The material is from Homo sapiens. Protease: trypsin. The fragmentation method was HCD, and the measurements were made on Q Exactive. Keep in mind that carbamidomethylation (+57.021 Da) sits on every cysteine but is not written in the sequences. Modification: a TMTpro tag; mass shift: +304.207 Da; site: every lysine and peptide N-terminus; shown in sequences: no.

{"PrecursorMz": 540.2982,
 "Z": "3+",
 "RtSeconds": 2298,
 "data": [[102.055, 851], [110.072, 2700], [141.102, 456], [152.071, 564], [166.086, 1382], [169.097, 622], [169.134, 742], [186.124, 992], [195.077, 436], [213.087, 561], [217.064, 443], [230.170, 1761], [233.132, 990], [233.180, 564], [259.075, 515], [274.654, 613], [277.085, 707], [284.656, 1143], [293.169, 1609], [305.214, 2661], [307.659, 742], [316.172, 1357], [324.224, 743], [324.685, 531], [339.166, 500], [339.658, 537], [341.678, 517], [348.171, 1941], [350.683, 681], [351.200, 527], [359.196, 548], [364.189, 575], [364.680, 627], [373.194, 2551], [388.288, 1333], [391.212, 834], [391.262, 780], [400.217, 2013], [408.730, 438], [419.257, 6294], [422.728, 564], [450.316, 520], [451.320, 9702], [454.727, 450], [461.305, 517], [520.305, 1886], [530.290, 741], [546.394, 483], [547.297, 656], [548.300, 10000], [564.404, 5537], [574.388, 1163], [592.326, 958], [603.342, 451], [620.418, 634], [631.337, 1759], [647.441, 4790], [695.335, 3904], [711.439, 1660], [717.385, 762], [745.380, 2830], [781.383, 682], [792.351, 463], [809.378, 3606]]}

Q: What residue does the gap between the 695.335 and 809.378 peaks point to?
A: The difference is 114.043, which corresponds to asparagine (N), residue mass 114.043.

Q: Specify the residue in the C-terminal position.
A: The residue is lysine (K).

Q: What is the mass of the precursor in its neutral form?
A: 1617.873 Da, calculated as (m/z − 1.00728) × 3.

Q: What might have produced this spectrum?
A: NEM(+15.99)NVM(+15.99)LK
Conf.: 99%
Could also be: nothing close

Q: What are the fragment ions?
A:
y1+ 451.320
y2+ 564.404
y3+ 711.439
b1+ 419.257
b2+ 548.300
b3+ 695.335
b4+ 809.378
y2-H2O+ 546.394
y3-CH4SO+ 647.441
b2-H2O+ 530.290
b3-CH4SO+ 631.337
b4-CH4SO+ 745.380
b4-NH3+ 792.351
a1+ 391.262
a2+ 520.305
a4+ 781.383
int(EM(+15.99)-H2O) 259.075
int(EM(+15.99)) 277.085
imm(E) 102.055
whole tag 305.214